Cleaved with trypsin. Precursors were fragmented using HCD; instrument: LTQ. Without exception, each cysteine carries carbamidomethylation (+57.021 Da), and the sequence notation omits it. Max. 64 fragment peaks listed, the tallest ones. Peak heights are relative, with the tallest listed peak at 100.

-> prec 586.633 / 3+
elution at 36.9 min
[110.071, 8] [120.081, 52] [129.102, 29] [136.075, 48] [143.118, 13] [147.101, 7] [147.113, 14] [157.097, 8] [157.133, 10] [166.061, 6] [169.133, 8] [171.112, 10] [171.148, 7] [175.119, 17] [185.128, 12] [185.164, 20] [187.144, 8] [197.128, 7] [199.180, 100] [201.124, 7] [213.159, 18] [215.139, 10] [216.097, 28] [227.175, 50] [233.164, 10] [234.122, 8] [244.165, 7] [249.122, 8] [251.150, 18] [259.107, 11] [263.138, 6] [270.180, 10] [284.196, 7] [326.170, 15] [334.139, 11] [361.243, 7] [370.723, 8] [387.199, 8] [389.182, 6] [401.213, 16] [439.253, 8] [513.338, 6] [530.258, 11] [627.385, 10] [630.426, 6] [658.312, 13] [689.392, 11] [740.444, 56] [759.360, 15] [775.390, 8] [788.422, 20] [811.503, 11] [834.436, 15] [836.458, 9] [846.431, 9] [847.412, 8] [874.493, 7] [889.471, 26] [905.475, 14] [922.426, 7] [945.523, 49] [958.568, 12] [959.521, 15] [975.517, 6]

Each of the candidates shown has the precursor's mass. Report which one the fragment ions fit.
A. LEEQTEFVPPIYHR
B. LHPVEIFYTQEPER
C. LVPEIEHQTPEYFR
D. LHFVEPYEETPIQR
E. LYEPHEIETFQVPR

Answer: B

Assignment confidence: secure
Fragment assignments: 110.071 (imm. H), 120.081 (imm. F), 136.075 (imm. Y), 175.119 (y_1), 251.150 (b_2), 326.170 (internal PVE), 401.213 (y_3), 439.253 (internal PVEI), 530.258 (y_4), 658.312 (y_5), 689.392 (b_6), 759.360 (y_6), 836.458 (b_7), 922.426 (y_7)